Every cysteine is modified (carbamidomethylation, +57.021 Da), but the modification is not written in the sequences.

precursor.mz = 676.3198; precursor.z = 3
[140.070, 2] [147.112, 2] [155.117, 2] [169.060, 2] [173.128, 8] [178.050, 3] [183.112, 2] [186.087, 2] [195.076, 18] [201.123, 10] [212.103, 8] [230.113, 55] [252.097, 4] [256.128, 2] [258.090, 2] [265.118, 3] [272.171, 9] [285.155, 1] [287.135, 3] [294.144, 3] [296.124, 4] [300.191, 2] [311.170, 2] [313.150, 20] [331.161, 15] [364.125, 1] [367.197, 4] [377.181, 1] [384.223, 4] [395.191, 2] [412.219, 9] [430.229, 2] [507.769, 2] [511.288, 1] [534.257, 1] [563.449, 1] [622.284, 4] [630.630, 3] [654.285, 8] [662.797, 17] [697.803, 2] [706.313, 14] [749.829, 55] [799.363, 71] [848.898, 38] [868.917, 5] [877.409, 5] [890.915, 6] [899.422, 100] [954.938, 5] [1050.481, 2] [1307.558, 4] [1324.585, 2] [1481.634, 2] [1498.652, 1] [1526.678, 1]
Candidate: TQTVVSSPCQTSCYRPR 0.99
PTMs: only the fixed ones
Formula: C82H135N27O29S2
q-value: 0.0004
Stretches of unproven order: T1-Q2, P8-C9, Q10-R15, P16-R17
Assigned peaks: 899.422 is y15^2; 799.363 is y13^2; 230.113 is b2; 749.829 is y12^2; 848.898 is y14^2; 313.150 is b3-H2O; 662.797 is y10^2; 331.161 is b3; 706.313 is y11^2; 201.123 is int. TV; 412.219 is b4-H2O; 272.171 is y2; 173.128 is int. TV-CO; 212.103 is b2-H2O; 654.285 is y10-NH3^2; 890.915 is y15-NH3^2; 954.938 is y16-NH3^2; 1307.558 is y10-NH3; 300.191 is int. TVV; 258.090 is int. PC; 697.803 is y11-NH3^2; 1324.585 is y10; 183.112 is int. TV-H2O; 1050.481 is y8-NH3; 430.229 is b4; 1481.634 is y12-NH3; 534.257 is y8^2; 511.288 is b5-H2O; 1498.652 is y12

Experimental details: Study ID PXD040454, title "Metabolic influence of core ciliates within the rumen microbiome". Species of origin: Capra hircus. Rumen fluid bead-beaten in SDS/DTT lysis buffer, short SDS-PAGE clean-up, in-gel trypsin digestion, C18 ZipTip; nano-LC-MS/MS on Q Exactive HF, label-free quantification (FragPipe/MSFragger, IonQuant). Digested with trypsin. Which instrument? Q Exactive HF.